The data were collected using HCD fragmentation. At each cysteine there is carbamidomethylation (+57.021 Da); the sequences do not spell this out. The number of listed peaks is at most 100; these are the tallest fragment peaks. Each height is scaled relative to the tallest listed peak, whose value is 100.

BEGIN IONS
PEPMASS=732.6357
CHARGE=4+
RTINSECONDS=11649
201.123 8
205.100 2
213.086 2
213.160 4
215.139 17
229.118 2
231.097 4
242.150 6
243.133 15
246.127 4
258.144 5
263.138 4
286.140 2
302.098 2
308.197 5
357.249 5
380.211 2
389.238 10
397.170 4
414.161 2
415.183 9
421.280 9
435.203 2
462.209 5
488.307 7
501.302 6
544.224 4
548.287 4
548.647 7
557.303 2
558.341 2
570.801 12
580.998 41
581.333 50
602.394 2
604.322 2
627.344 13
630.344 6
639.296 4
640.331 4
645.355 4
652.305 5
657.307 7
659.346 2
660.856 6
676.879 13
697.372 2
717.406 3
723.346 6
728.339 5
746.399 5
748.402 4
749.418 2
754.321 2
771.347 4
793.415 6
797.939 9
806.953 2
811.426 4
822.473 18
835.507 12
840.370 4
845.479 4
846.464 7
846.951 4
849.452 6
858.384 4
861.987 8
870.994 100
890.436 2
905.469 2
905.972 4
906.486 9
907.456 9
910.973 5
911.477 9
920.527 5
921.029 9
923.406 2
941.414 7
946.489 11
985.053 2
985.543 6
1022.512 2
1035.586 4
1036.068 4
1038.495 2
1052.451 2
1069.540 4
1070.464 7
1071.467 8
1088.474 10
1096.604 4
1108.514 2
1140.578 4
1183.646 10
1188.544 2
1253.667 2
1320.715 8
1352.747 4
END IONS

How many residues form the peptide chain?
It contains 26 residues.

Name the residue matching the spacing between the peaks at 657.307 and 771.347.
The observed gap, 114.040, agrees with the residue mass of asparagine (N), 114.043.

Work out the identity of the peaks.
201.123 internal DL-CO, 213.086 internal TE-H2O, 213.160 internal LV, 215.139 a2, 229.118 internal DL, 231.097 internal TE, 243.133 b2, 258.144 y2-H2O, 286.140 internal GDL, 302.098 internal EGD, 308.197 internal PPI, 389.238 y3, 397.170 b4-H2O, 415.183 b4, 421.280 internal PPIL, 488.307 y4, 548.647 y14^3, 558.341 internal PPILH, 580.998 y15^3, 581.333 y15^3 M+1, 639.296 b6-H2O, 657.307 b6, 660.856 y11^2, 717.406 y12^2, 754.321 b7-NH3, 771.347 b7, 822.473 y14^2, 835.507 y7, 840.370 b8-H2O, 858.384 b8, 861.987 y15-H2O^2, 870.994 y15^2, 907.456 b17-H2O^2, 920.527 y16^2, 921.029 y16^2 M+1, 941.414 b9-H2O, 985.053 y17^2, 1035.586 y18^2, 1038.495 b19-NH3^2, 1070.464 b10-H2O, 1071.467 b10-H2O M+1, 1088.474 b10, 1096.604 y9, 1183.646 y10, 1320.715 y11

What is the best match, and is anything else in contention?
LEGDLENSTEVPPILHSNFPHLVLEK (confident)

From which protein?
Serine-protein kinase ATM (ATM, Q13315), residues 585 to 610.

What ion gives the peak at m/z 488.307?
m/z 488.307 = y4; the last 4 residues (VLEK), charge 1+.

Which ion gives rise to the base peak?
The signal at m/z 870.994 is annotated y15^2: the last 15 residues (PPILHSNFPHLVLEK), charge 2+.